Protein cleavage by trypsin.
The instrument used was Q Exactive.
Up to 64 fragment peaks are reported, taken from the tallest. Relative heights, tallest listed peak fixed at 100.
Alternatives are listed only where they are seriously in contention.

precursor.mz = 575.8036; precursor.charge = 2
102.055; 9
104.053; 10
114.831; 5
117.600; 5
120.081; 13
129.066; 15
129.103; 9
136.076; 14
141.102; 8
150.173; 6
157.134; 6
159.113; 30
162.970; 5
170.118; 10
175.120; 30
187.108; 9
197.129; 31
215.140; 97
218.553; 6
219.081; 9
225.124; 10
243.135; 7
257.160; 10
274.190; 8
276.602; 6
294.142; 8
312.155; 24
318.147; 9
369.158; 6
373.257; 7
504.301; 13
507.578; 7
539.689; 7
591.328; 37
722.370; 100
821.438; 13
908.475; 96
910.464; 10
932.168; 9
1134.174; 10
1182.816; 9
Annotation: 175.120 = y1; 274.190 = y2; 373.257 = y3; 504.301 = y4; 591.328 = y5; 722.370 = y6; 821.438 = y7; 908.475 = y8; 243.135 = b2; 257.160 = y2-NH3; 225.124 = b2-H2O; 312.155 = b3-H2O; 102.055 = a1; 215.140 = a2; 159.113 = internal SV-CO; 187.108 = internal SV; 219.081 = internal MS; 318.147 = internal SVM; 104.053 = Imm-M
Call: EISVMSMVVR (confidence 99%)
Elemental formula: C48H87N13O15S2 | Calculated monoisotopic mass: 1149.5886 Da | Error: +3.5 ppm | Intensity explained: 72% | Backbone bonds with an ion: 8 of 9 | Source protein: PhoU domain-containing protein (HMPREF9195_01458, A0AA87NQD7) | Position in protein: 355-364 | Precursor neutral mass: 1149.593 Da | Residues the ladder does not order: E1-I2